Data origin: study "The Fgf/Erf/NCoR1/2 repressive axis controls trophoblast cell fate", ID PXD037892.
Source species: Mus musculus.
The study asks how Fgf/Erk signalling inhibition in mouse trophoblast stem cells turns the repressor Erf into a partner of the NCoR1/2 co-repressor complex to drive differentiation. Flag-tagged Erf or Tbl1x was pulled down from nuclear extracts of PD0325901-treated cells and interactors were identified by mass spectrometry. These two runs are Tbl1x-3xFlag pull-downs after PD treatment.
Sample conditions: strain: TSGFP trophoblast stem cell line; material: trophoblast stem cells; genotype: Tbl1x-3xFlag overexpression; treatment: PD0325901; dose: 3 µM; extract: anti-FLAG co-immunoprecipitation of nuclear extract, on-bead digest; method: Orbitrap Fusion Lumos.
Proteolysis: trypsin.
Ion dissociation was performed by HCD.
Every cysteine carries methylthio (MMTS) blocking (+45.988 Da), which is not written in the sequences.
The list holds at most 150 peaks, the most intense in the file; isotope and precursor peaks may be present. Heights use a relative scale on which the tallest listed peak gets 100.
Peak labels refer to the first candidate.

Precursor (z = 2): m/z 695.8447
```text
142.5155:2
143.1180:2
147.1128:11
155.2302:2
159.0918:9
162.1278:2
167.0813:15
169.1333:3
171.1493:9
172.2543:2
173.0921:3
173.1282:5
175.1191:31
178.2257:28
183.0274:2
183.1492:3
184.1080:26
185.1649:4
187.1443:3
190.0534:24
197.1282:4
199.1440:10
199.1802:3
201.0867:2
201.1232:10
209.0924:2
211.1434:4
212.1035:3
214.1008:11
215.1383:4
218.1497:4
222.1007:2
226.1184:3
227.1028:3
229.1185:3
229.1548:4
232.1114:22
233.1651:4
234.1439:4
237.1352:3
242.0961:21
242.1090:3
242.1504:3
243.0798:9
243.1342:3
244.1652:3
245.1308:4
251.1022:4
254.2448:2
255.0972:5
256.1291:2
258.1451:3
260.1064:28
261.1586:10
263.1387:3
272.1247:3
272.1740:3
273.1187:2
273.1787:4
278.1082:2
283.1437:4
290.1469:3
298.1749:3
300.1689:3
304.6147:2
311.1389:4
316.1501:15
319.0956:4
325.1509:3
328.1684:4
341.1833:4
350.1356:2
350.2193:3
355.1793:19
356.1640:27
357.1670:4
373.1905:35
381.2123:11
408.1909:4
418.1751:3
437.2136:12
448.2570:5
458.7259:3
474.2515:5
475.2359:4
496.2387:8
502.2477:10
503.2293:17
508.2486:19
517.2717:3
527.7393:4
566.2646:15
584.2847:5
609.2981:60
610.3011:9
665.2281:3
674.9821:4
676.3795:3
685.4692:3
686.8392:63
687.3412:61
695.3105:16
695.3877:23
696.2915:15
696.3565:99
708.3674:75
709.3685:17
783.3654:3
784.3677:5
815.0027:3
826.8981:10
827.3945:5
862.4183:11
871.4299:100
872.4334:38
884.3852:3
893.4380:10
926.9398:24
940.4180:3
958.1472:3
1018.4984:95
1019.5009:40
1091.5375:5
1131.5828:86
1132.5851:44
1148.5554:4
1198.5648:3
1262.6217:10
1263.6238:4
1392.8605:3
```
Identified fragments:
| m/z | ion |
|---|---|
| 173.0921 | internal TA |
| 173.1282 | internal VT-CO |
| 175.1191 | y(1)+ |
| 201.1232 | internal VT |
| 232.1114 | a(2)+ |
| 233.1651 | internal LF-CO |
| 242.0961 | b(2)-H2O+ |
| 243.0798 | b(2)-NH3+ |
| 245.1308 | internal ML |
| 260.1064 | b(2)+ |
| 261.1586 | internal LF |
| 263.1387 | internal YV |
| 273.1187 | y(2)-NH3+ |
| 283.1437 | internal FY-CO |
| 290.1469 | y(2)+ |
| 311.1389 | internal FY |
| 355.1793 | b(3)-H2O+ |
| 356.1640 | b(3)-NH3+ |
| 357.1670 | b(3)-NH3+ isotope |
| 373.1905 | b(3)+ |
| 437.2136 | y(3)+ |
| 502.2477 | b(4)-H2O+ |
| 503.2293 | b(4)-NH3+ |
| 508.2486 | y(4)+ |
| 609.2981 | y(5)+ |
| 610.3011 | y(5)+ isotope |
| 686.8392 | prec-H2O++ |
| 687.3412 | prec-H2O++ isotope |
| 708.3674 | y(6)+ |
| 709.3685 | y(6)+ isotope |
| 871.4299 | y(7)+ |
| 872.4334 | y(7)+ isotope |
| 1018.4984 | y(8)+ |
| 1019.5009 | y(8)+ isotope |
| 1131.5828 | y(9)+ |
| 1132.5851 | y(9)+ isotope |
| 1198.5648 | b(10)-H2O+ |
| 1262.6217 | y(10)+ |
| 1263.6238 | y(10)+ isotope |
Assignment: QMLFYVTAFDR (99%)
PTMs: none
Elemental formula: C65H95N15O17S
Calculated mass: 1389.6751 Da
Precursor error: -0.2 ppm
Explained intensity: 62%
Cleavages seen: 10 of 10
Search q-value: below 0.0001
Protein: E3 ubiquitin-protein ligase TRIP12 (Trip12, G5E870)
Position in protein: 1581-1591
Protein's organism: Mus musculus
Order taken from the database: none